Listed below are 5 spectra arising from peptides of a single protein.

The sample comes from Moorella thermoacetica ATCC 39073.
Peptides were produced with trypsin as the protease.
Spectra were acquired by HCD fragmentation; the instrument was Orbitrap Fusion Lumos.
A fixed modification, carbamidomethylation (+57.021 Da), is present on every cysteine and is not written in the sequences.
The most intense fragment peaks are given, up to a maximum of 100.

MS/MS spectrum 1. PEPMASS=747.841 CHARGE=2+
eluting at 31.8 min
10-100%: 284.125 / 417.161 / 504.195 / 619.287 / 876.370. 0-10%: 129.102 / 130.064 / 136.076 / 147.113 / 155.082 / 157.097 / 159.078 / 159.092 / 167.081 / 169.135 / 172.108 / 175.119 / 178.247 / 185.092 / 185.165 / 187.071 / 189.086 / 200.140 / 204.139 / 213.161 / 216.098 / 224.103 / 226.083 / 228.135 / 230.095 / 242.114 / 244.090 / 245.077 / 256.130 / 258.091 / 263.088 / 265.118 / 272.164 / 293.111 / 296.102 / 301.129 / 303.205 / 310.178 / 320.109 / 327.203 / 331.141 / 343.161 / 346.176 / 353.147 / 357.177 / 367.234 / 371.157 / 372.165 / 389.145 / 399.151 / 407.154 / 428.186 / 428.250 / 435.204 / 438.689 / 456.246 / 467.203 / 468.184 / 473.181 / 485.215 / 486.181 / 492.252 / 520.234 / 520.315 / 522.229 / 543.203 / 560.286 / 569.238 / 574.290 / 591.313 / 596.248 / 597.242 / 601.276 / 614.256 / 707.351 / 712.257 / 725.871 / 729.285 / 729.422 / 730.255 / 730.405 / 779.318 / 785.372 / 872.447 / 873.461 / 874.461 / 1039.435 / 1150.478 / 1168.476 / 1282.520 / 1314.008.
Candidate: VLNEYPCPSCGAK
Chance of being right: 99%
Also possible: none in contention
Peak labels: 147.11: y1 +K | 435.20: y4 +CGA | 522.23: y5 +S | 619.29: y6 +P | 779.32: y7 +C | 876.37: y8 +P | 438.69: y8^2 | 1039.44: y9 +Y | 1168.48: y10 +E | 1282.52: y11 +N | 213.16: b2 +VL | 327.20: b3 +N | 456.25: b4 +E | 129.10: y1-H2O | 200.14: y2-H2O | 601.28: y6-H2O | 310.18: b3-NH3 | 185.17: a2 | 428.25: a4 | 357.18: internal-LNE | 389.15: internal-NEY-H2O | 407.15: internal-NEY | 473.18: internal-PSCGA | 136.08: imm. Y

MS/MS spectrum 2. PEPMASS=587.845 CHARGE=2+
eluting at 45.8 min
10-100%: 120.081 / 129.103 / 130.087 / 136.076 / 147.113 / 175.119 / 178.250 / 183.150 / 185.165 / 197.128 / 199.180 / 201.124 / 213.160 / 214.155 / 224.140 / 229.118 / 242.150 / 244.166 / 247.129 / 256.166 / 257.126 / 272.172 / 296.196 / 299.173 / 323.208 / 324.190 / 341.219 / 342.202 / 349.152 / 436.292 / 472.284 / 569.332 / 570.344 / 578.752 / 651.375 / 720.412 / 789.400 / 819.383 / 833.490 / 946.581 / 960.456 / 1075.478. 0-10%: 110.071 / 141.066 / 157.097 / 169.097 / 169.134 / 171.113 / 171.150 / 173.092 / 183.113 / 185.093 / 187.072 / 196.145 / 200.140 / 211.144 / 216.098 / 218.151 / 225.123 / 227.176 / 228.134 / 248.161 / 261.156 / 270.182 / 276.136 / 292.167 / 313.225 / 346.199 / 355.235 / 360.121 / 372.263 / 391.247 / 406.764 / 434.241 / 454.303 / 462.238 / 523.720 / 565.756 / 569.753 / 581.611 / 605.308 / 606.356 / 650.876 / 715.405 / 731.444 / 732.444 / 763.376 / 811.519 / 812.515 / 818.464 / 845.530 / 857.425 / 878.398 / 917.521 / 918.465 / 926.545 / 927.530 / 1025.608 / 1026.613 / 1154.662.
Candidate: DLIINAYKPK
Chance of being right: 99%
Also possible: none in contention
Peak labels: 147.11: y1 +K | 244.17: y2 +P | 372.26: y3 +K | 606.36: y5 +AY | 720.41: y6 +N | 833.49: y7 +I | 946.58: y8 +I | 229.12: b2 +DL | 342.20: b3 +I | 569.33: b5 +IN | 129.10: y1-H2O | 130.09: y1-NH3 | 355.24: y3-NH3 | 324.19: b3-H2O | 201.12: a2 | 299.17: internal-INA | 341.22: internal-IIN | 349.15: internal-NAY | 454.30: internal-LIIN | 462.24: internal-INAY | 136.08: imm. Y

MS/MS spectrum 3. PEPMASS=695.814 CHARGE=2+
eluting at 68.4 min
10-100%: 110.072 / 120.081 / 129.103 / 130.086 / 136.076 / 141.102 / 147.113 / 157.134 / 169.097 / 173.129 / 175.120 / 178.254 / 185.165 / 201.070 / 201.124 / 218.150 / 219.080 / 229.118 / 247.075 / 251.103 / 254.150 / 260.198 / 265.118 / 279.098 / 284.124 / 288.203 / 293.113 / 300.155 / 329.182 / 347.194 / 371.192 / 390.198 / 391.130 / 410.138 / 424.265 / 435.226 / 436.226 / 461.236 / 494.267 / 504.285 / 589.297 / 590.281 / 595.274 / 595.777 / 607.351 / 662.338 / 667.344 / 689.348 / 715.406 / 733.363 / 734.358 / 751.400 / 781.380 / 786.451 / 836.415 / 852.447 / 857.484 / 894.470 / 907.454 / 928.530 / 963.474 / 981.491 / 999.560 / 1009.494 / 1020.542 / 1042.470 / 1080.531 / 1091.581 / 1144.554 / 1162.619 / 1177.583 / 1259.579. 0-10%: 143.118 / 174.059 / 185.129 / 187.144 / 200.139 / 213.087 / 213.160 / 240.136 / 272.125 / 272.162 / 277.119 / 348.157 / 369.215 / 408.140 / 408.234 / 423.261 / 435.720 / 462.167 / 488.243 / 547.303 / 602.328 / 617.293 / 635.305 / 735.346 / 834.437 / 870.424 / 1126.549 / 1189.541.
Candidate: MDYETGSLFEAK
Chance of being right: 99%
Also possible: none in contention
Peak labels: 147.11: y1 +K | 218.15: y2 +A | 347.19: y3 +E | 607.35: y5 +LF | 751.40: y7 +GS | 852.45: y8 +T | 981.49: y9 +E | 1144.55: y10 +Y | 1259.58: y11 +D | 247.08: b2 +MD | 410.14: b3 +Y | 129.10: y1-H2O | 130.09: y1-NH3 | 200.14: y2-H2O | 201.12: y2-NH3 | 329.18: y3-H2O | 834.44: y8-H2O | 963.47: y9-H2O | 1126.55: y10-H2O | 219.08: a2 | 348.16: internal-FEA | 408.14: internal-DYE | 120.08: imm. F | 136.08: imm. Y
Likely also present: VLPADLNYSEIR, charge 2, m/z 695.37; its peaks: 175.12: y1 | 213.16: b2 | 288.20: y2 | 667.34: y5 | 781.38: y6 | 894.47: y7 | 1009.49: y8 | 1080.53: y9 | 1177.58: y10

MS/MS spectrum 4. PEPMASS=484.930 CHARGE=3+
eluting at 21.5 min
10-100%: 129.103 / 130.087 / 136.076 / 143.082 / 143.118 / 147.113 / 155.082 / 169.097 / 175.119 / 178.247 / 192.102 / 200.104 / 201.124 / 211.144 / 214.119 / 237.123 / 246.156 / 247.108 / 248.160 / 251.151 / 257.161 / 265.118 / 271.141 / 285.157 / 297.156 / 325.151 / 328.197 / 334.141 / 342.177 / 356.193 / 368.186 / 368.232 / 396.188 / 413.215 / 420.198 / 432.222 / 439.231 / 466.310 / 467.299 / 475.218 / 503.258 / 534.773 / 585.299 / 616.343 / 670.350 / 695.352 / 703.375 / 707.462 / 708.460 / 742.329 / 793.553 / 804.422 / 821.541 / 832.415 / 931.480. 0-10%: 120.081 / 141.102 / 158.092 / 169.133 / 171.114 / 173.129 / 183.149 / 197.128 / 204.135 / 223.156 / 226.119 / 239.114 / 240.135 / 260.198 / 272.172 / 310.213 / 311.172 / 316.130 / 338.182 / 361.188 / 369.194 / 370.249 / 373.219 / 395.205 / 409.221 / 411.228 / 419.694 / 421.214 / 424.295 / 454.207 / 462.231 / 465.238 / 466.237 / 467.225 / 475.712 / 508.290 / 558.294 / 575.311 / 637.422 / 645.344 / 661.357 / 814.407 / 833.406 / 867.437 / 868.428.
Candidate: LGITHVHHFYTK
Chance of being right: 99%
Also possible: none in contention
Peak labels: 147.11: y1 +K | 248.16: y2 +T | 411.23: y3 +Y | 558.29: y4 +F | 695.35: y5 +H | 832.42: y6 +H | 931.48: y7 +V | 534.77: y8^2 +H | 585.30: y9^2 +T | 670.35: y11^2 +GI | 171.11: b2 +LG | 129.10: y1-H2O | 130.09: y1-NH3 | 271.14: y4-NH3^2 | 814.41: y6-H2O | 143.12: a2 | 120.08: imm. F | 136.08: imm. Y
Likely also present: YTSLAADAR, charge 2, m/z 484.25; its peaks: 175.12: y1 | 246.16: y2 | 265.12: b2 | 432.22: y4 | 465.24: b4 | 503.26: y5 | 616.34: y6 | 703.38: y7 | 804.42: y8

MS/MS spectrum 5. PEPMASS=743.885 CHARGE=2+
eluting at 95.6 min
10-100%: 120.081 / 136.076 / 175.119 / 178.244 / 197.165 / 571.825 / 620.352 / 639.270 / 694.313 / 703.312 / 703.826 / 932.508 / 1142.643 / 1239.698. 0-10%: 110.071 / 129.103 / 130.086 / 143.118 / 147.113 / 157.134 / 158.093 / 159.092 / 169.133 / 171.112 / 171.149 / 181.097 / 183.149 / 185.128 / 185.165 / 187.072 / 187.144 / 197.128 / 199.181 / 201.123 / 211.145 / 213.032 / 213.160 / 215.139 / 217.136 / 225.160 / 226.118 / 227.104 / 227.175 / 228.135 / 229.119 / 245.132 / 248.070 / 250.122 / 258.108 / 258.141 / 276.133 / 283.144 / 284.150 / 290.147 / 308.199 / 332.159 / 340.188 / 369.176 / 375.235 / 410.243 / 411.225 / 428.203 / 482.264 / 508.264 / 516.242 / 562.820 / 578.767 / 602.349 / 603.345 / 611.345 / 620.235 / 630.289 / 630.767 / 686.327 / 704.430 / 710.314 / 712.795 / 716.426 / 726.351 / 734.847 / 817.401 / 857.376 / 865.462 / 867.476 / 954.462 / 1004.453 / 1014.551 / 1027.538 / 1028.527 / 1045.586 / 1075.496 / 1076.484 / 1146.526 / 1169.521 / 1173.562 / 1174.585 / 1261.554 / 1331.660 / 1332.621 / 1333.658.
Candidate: SCPPLSELLDTVR
Chance of being right: 99%
Also possible: none in contention
Peak labels: 175.12: y1 +R | 375.24: y3 +TV | 603.35: y5 +LD | 716.43: y6 +L | 932.51: y8 +SE | 1045.59: y9 +L | 1142.64: y10 +P | 571.83: y10^2 | 1239.70: y11 +P | 620.35: y11^2 | 248.07: b2 +SC | 158.09: y1-NH3 | 562.82: y10-H2O^2 | 611.35: y11-H2O^2 | 308.20: internal-PPL

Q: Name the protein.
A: DNA methylase N-4/N-6 (Moth_0639, Q2RKS2).

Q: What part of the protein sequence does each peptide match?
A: MDYETGSLFEAK (1-12), SCPPLSELLDTVR (26-38), VLNEYPCPSCGAK (242-254), LGITHVHHFYTK (336-347), DLIINAYKPK (583-592).

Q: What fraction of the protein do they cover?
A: 7% of the protein: 60 of 852 residues.